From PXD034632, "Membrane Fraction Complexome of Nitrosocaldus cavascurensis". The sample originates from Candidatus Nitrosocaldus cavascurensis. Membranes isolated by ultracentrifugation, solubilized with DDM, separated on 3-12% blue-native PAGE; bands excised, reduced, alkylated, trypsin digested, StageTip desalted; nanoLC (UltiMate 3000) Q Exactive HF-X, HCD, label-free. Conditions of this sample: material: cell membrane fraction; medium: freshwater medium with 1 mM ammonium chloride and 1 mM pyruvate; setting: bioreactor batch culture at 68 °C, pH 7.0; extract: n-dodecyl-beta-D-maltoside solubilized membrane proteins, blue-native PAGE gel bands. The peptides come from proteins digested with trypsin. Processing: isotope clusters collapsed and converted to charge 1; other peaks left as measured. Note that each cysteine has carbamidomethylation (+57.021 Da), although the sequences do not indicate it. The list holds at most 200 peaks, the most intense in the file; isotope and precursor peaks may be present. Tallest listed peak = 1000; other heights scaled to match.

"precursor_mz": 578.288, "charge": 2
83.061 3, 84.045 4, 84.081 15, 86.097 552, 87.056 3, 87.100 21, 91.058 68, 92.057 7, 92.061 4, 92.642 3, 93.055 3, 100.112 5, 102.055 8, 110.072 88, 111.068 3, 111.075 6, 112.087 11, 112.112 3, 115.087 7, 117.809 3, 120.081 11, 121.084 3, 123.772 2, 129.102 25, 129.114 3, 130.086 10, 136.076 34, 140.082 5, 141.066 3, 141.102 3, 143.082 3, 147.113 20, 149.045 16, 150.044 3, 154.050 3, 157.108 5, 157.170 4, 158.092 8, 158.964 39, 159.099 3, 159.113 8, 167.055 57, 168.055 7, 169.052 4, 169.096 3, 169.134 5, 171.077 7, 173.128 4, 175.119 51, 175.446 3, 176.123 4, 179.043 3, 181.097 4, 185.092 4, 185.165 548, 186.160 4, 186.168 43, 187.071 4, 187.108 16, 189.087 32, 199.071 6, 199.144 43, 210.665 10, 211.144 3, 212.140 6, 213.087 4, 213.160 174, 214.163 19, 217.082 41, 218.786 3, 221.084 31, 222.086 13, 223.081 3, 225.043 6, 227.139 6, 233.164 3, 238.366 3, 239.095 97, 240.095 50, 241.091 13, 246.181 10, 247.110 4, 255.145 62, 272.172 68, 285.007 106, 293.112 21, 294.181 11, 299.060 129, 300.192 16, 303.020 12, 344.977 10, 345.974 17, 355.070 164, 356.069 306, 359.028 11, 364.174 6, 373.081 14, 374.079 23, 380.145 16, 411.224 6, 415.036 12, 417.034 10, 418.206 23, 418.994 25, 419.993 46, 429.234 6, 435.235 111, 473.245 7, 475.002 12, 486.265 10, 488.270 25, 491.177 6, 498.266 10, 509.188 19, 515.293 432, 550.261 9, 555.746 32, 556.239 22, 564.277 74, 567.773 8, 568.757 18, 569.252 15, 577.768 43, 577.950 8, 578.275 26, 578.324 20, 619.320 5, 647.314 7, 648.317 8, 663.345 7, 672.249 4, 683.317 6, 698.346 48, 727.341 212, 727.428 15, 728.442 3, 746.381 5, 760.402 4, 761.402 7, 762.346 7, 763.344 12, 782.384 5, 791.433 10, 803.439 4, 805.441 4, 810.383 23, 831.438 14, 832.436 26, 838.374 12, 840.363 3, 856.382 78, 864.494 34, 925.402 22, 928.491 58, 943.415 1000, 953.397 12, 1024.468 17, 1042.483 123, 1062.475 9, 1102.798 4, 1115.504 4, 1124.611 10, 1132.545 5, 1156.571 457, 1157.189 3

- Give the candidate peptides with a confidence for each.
  * IVSEYEYPR	99%

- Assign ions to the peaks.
  175.119: y1
272.172: y2
435.235: y3
564.277: y4
727.341: y5
364.174: y5^2
856.382: y6
943.415: y7
1042.483: y8
213.160: b2
300.192: b3
429.234: b4
157.108: y1-H2O
158.092: y1-NH3
255.145: y2-NH3
418.206: y3-NH3
838.374: y6-H2O
925.402: y7-H2O
1024.468: y8-H2O
411.224: b4-H2O
185.165: a2
159.113: internal VS-CO
169.096: internal VS-H2O
187.108: internal VS
189.087: internal SE-CO
199.071: internal SE-H2O
217.082: internal SE
293.112: internal EY
380.145: internal SEY
509.188: internal SEYE
84.045: imm. E-H2O
86.097: imm. L/I
102.055: imm. E
112.087: imm. R-NH3
129.114: imm. R
136.076: imm. Y
87.100: imm. L/I+i
176.123: y1+i
186.168: a2+i
214.163: b2+i

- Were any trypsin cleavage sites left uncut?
  No, none.

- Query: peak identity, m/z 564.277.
  The signal at m/z 564.277 corresponds to y4, namely the last 4 residues (EYPR), charge 1+.

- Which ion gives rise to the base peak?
  The identity of the m/z 943.415 peak is y7: the last 7 residues (SEYEYPR), charge 1+.